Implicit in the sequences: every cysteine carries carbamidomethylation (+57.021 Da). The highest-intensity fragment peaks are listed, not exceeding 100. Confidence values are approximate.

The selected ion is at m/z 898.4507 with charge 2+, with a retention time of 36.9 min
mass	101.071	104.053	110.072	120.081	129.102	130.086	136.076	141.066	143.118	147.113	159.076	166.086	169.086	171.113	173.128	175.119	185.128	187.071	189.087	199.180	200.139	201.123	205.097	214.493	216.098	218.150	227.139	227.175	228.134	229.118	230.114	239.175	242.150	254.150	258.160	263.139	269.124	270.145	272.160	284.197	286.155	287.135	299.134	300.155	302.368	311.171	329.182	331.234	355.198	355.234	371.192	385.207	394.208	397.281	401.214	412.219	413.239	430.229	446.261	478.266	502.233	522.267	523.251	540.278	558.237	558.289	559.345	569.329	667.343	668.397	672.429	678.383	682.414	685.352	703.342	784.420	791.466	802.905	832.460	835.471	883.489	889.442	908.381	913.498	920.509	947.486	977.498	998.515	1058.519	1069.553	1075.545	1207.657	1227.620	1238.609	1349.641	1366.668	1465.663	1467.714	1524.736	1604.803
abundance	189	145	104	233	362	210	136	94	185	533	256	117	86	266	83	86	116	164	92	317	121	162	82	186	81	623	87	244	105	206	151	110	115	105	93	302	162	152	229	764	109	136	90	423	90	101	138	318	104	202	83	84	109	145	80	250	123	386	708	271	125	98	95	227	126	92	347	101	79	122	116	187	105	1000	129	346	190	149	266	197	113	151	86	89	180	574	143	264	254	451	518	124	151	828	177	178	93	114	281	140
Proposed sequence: TGIGTQYQDCLIDIAK
Certainty: 0.99
Also possible: nothing close
Monoisotopic mass: 1794.8822 Da | Precursor mass error: +2.6 ppm | Explained intensity: 57% | Termini: one end was not made by the enzyme
Explained peaks:
* 101.071 = immonium Q
* 129.102 = y1-H2O
* 130.086 = y1-NH3
* 136.076 = immonium Y
* 141.066 = b2-H2O
* 143.118 = int(GI-CO)
* 147.113 = y1
* 159.076 = b2
* 171.113 = int(GI)
* 185.128 = int(IA)
* 199.180 = int(LI-CO)
* 200.139 = y2-H2O
* 201.123 = y2-NH3
* 218.150 = y2
* 227.175 = int(LI)
* 228.134 = int(GIG)
* 229.118 = int(ID)
* 230.114 = int(TQ)
* 254.150 = b3-H2O
* 269.124 = int(GTQ-H2O)
* 272.160 = b3
* 287.135 = int(GTQ)
* 300.155 = int(DIA)
* 311.171 = b4-H2O
* 329.182 = b4
* 331.234 = y3
* 412.219 = b5-H2O
* 413.239 = int(IDIA)
* 430.229 = b5
* 446.261 = y4
* 502.233 = int(DCLI)
* 540.278 = b6-H2O
* 558.289 = b6
* 559.345 = y5
* 672.429 = y6
* 703.342 = b7-H2O
* 832.460 = y7
* 889.442 = prec-H2O++
* 947.486 = y8
* 1058.519 = y9-NH3
* 1075.545 = y9
* 1238.609 = y10
* 1349.641 = y11-NH3
* 1366.668 = y11
* 1465.663 = b13
* 1467.714 = y12
* 1524.736 = y13

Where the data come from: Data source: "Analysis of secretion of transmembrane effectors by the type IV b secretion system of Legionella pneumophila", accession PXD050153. The sample was sourced from Legionella pneumophila. Digestion enzyme: trypsin. Spectra from Q Exactive, fragmentation method HCD.